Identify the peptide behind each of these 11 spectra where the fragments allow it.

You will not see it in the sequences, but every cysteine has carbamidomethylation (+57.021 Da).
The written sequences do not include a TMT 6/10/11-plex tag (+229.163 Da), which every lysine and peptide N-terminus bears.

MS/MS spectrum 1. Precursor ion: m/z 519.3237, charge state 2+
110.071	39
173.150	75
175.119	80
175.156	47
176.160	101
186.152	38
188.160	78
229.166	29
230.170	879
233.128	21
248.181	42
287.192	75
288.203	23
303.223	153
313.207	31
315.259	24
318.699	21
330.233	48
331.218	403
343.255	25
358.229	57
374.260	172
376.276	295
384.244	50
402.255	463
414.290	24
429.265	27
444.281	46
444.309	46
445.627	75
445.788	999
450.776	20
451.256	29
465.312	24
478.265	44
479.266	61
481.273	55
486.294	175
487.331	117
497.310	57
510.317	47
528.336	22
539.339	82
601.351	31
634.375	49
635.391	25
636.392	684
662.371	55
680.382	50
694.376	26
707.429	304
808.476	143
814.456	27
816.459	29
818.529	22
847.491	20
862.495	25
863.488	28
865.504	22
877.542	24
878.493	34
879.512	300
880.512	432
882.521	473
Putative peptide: unknown

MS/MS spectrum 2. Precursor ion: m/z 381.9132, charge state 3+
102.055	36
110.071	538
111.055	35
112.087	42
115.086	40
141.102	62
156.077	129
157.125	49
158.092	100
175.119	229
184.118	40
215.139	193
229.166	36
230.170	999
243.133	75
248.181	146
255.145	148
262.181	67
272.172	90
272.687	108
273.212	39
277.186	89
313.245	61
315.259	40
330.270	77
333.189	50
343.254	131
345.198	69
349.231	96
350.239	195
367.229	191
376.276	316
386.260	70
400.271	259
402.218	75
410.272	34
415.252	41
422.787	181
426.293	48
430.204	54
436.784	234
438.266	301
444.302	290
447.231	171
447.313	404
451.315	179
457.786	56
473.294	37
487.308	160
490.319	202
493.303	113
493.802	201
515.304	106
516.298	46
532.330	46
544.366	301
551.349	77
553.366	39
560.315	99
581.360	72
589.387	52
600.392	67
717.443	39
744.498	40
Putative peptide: none found

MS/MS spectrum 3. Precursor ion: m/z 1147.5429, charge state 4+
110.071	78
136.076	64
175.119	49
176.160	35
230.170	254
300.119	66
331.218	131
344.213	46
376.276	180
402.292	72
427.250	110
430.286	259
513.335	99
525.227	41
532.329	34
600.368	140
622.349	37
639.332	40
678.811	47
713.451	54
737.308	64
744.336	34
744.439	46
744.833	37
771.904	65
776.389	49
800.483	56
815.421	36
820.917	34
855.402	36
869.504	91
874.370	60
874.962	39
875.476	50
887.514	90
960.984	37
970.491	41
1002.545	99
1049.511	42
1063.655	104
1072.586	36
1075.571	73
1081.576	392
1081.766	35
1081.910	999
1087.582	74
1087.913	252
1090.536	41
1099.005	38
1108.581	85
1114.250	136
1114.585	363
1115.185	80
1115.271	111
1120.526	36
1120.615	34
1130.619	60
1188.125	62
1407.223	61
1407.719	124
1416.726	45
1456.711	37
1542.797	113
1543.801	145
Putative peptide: no peptide assigned

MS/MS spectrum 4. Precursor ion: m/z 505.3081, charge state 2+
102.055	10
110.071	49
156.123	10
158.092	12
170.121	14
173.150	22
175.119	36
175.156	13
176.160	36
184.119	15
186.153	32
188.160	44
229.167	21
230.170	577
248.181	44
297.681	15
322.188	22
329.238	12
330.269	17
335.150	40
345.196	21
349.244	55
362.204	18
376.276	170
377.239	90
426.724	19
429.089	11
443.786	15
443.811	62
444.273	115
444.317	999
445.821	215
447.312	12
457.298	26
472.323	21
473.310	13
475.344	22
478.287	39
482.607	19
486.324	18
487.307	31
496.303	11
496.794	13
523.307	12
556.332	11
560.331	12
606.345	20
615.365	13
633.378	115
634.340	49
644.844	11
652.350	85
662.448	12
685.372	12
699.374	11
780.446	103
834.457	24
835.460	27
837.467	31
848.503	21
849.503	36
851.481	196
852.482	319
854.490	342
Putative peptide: not identified

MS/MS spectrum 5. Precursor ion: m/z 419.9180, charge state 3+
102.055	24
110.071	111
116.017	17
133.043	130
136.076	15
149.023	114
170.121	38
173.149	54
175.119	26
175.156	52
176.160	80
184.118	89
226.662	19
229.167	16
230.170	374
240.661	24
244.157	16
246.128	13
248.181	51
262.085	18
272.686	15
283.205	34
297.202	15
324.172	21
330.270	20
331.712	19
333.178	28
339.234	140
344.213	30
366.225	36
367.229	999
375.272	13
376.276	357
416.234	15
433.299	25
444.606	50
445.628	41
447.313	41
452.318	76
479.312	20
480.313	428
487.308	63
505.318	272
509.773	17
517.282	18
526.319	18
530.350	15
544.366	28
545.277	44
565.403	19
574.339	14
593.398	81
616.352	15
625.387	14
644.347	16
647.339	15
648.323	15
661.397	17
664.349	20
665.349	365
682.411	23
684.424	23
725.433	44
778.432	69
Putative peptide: unidentified

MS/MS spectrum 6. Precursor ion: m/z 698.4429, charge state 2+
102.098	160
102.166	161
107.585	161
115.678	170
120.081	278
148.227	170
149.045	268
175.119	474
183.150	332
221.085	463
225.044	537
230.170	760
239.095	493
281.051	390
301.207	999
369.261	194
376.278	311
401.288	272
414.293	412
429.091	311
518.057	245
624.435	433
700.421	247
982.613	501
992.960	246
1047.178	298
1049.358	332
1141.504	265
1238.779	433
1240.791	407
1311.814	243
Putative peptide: ALPILEELLR
Confidence: 0.80
Identified fragments:
102.098	160	?
102.166	161	?
107.585	161	?
115.678	170	?
120.081	278	?
148.227	170	?
149.045	268	?
175.119	474	y1
183.150	332	?
221.085	463	?
225.044	537	?
230.170	760	intact tag
239.095	493	?
281.051	390	?
301.207	999	b1
369.261	194	?
376.278	311	?
401.288	272	y3
414.293	412	b2
429.091	311	?
518.057	245	?
624.435	433	b4
700.421	247	?
982.613	501	?
992.960	246	?
1047.178	298	?
1049.358	332	?
1141.504	265	?
1238.779	433	?
1240.791	407	?
1311.814	243	?

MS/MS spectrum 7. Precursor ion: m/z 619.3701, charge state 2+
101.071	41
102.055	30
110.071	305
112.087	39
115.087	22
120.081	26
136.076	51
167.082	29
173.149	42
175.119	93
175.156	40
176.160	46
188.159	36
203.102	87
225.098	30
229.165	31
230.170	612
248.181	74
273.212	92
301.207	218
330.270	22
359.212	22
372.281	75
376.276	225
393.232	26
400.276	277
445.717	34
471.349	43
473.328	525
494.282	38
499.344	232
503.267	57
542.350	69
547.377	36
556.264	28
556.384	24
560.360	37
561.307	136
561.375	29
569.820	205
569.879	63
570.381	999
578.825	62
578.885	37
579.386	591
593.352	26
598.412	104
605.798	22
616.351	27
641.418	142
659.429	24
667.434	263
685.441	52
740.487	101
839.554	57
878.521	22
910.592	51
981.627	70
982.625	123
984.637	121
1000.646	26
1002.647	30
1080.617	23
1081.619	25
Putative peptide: AVVVS(+79.97)PK
Confidence: 0.90
Identified fragments:
101.071	41	?
102.055	30	?
110.071	305	?
112.087	39	?
115.087	22	?
120.081	26	?
136.076	51	?
167.082	29	?
173.149	42	?
175.119	93	?
175.156	40	?
176.160	46	?
188.159	36	?
203.102	87	?
225.098	30	?
229.165	31	?
230.170	612	intact tag
248.181	74	?
273.212	92	a1
301.207	218	b1
330.270	22	?
359.212	22	?
372.281	75	a2
376.276	225	y1
393.232	26	?
400.276	277	b2
445.717	34	?
471.349	43	a3
473.328	525	y2
494.282	38	?
499.344	232	b3
503.267	57	?
542.350	69	y3-H3PO4
547.377	36	?
556.264	28	?
556.384	24	?
560.360	37	?
561.307	136	?
561.375	29	?
569.820	205	?
569.879	63	?
570.381	999	prec-H3PO4^2
578.825	62	?
578.885	37	?
579.386	591	?
593.352	26	?
598.412	104	b4
605.798	22	?
616.351	27	?
641.418	142	y4-H3PO4
659.429	24	?
667.434	263	b5-H3PO4
685.441	52	?
740.487	101	y5-H3PO4
839.554	57	y6-H3PO4
878.521	22	?
910.592	51	?
981.627	70	?
982.625	123	?
984.637	121	?
1000.646	26	?
1002.647	30	?
1080.617	23	?
1081.619	25	?

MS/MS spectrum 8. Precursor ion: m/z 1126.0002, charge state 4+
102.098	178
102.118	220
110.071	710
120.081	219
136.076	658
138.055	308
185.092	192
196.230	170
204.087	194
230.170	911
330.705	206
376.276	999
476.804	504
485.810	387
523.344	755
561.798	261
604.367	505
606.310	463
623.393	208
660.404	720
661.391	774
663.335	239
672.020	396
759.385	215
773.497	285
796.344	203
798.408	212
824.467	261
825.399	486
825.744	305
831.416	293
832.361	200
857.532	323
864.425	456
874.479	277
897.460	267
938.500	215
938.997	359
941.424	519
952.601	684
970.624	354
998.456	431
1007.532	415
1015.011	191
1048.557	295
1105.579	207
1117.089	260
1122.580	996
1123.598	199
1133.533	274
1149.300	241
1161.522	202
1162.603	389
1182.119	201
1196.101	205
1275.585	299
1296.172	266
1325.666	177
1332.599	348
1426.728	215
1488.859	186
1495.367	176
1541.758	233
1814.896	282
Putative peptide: no reliable match

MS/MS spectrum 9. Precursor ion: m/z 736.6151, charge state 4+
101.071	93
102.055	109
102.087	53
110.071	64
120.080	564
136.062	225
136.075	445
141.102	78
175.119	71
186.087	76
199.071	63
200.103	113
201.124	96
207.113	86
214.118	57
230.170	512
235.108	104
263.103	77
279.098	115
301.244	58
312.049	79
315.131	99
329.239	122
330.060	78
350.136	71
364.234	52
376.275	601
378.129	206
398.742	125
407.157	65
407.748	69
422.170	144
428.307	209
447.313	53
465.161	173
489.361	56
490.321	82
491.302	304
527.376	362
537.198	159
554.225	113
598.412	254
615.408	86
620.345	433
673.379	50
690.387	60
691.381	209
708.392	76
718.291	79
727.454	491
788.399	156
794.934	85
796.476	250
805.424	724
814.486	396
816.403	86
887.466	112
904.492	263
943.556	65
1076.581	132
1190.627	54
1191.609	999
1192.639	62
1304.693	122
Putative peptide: EKT(+79.97)ITQIEEFS(+79.97)DVNEGEK
Confidence: 0.35
Close rivals: EKTIT(+79.97)QIEEFS(+79.97)DVNEGEK, 0.25; EKT(+79.97)IT(+79.97)QIEEFSDVNEGEK, 0.15
Localization is not certain.
Identified fragments (first sequence):
101.071	93	Imm-Q
102.055	109	Imm-E
102.087	53	?
110.071	64	?
120.080	564	Imm-F
136.062	225	?
136.075	445	?
141.102	78	?
175.119	71	?
186.087	76	?
199.071	63	?
200.103	113	?
201.124	96	?
207.113	86	?
214.118	57	?
230.170	512	intact tag
235.108	104	?
263.103	77	?
279.098	115	?
301.244	58	?
312.049	79	?
315.131	99	?
329.239	122	?
330.060	78	?
350.136	71	?
364.234	52	?
376.275	601	y1
378.129	206	?
398.742	125	?
407.157	65	?
407.748	69	?
422.170	144	?
428.307	209	?
447.313	53	?
465.161	173	?
489.361	56	?
490.321	82	?
491.302	304	?
527.376	362	?
537.198	159	?
554.225	113	?
598.412	254	?
615.408	86	?
620.345	433	b6^2
673.379	50	?
690.387	60	?
691.381	209	y4
708.392	76	?
718.291	79	?
727.454	491	?
788.399	156	y5-NH3
794.934	85	?
796.476	250	?
805.424	724	y5
814.486	396	?
816.403	86	?
887.466	112	y6-NH3
904.492	263	y6
943.556	65	?
1076.581	132	?
1190.627	54	?
1191.609	999	?
1192.639	62	?
1304.693	122	?

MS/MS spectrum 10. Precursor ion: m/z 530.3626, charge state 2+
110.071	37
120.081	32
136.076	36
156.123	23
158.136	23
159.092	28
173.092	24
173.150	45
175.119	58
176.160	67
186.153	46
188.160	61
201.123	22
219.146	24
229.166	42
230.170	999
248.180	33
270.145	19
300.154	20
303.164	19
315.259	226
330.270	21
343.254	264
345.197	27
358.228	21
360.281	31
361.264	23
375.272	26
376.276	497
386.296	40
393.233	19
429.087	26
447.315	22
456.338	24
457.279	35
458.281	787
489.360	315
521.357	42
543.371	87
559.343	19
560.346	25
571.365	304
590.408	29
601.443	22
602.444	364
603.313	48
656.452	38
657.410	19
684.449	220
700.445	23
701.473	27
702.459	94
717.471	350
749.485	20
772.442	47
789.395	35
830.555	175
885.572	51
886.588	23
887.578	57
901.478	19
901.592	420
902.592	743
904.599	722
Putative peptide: no peptide assigned

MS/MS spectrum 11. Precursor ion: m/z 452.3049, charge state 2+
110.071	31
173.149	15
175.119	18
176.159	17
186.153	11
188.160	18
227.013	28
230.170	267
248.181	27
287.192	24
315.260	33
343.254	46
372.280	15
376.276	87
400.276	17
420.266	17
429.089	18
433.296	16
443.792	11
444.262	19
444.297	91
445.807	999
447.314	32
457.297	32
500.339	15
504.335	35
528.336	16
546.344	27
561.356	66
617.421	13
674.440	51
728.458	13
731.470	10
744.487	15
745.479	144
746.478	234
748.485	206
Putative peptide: no peptide assigned

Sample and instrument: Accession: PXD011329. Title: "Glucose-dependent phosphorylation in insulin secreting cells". The material is from Rattus norvegicus. RIPA lysis, TCEP reduction, iodoacetamide alkylation, methanol/chloroform precipitation, trypsin/LysC digestion, TMT10plex labelling and pooling, TiO2 phosphopeptide enrichment; nano RP-LC MS/MS on an LTQ Orbitrap Elite with C18 PepMap columns. The protease used was trypsin. Mass spectrometer: LTQ Orbitrap Elite.